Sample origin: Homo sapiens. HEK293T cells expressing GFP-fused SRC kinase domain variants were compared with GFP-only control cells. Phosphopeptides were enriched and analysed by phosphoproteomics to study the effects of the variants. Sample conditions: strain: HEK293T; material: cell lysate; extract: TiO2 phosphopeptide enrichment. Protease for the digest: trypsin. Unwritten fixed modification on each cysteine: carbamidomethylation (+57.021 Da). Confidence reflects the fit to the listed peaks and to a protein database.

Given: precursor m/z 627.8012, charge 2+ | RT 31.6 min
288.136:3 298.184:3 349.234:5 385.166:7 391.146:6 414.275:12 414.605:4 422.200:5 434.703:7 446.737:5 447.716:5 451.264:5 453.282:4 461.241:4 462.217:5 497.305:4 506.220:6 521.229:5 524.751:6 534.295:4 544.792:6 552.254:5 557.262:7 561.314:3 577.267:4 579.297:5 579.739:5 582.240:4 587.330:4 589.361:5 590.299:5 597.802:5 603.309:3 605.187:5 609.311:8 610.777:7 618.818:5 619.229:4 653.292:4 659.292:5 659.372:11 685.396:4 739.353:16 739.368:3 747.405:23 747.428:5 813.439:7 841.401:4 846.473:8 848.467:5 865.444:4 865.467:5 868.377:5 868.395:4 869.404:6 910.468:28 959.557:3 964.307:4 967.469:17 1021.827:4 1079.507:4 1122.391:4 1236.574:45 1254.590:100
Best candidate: WTVEHIVY(+79.97)K 0.90
Elemental formula: C57H84N13O17P
Theoretical neutral mass: 1253.5846 Da
Error: +2.6 ppm
Intensity explained: 30%
Backbone bonds with an ion: 5 of 8
Source protein: DNA mismatch repair protein Mlh1 (MLH1, P40692)
Precursor neutral mass: 1253.588 Da
Order not fixed by the main ion series: W1-T2, I6-V7, Y8-K9
Assigned peaks:
  288.136 b2
  434.703 y6^2
  653.292 b5
  739.353 y5
  865.467 b7
  868.395 y6
  967.469 y7
  1254.590 precursor